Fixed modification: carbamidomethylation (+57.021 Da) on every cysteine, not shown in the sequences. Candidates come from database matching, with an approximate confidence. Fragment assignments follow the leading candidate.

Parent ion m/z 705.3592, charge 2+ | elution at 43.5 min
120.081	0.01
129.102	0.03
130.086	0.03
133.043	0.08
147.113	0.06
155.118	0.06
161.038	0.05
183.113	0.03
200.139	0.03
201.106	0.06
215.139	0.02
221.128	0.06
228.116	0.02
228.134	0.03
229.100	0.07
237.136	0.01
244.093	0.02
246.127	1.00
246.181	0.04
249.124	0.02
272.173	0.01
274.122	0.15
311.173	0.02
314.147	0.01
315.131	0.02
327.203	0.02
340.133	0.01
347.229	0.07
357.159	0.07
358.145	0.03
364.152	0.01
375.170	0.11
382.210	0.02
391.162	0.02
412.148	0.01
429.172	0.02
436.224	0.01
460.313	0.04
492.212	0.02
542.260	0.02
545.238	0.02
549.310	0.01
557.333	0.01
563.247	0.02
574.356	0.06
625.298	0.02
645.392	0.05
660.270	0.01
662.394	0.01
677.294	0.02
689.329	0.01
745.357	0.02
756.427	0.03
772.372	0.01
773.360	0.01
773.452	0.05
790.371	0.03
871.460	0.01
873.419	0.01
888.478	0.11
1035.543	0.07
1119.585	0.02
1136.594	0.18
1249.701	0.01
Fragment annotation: 147.113 is y1+ +K, 246.181 is y2+ +V, 347.229 is y3+ +T, 460.313 is y4+ +L, 574.356 is y5+ +N, 645.392 is y6+ +A, 773.452 is y7+ +Q, 888.478 is y8+ +D, 1035.543 is y9+ +F, 1136.594 is y10+ +T, 274.122 is b2+ +CI, 375.170 is b3+ +T, 129.102 is y1-H2O+, 130.086 is y1-NH3+, 557.333 is y5-NH3+, 756.427 is y7-NH3+, 871.460 is y8-NH3+, 357.159 is b3-H2O+, 133.043 is a1+, 246.127 is a2+, 200.139 is internal NL-CO, 215.139 is internal IT, 221.128 is internal TF-CO, 228.134 is internal NL, 244.093 is internal DQ, 249.124 is internal TF, 314.147 is internal QAN, 315.131 is internal DQA, 364.152 is internal TFD, 391.162 is internal FDQ, 429.172 is internal DQAN, 492.212 is internal TFDQ, 120.081 is imm(F)
Peptide call: CITFDQANLTVK
Probability: 99%
Also possible: none
Modifications: only the fixed ones
Formula: C61H100N16O20S
Explained intensity: 79%
Bond coverage: 10 of 11
Protein's organism: Homo sapiens
Neutral mass: 1408.704 Da
Order not shown by the fragments: C1-I2

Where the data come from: Organism of origin: Homo sapiens. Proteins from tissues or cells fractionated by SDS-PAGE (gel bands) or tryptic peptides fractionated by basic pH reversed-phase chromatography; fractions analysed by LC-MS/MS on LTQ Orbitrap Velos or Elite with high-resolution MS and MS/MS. Conditions of this sample: clinical group: histologically normal; time: adult; material: monocytes; extract: basic reversed-phase peptide fractionation; method: basic reversed-phase fractionation, LTQ Orbitrap Elite; fraction: 15. For these spectra the fragmentation method was HCD.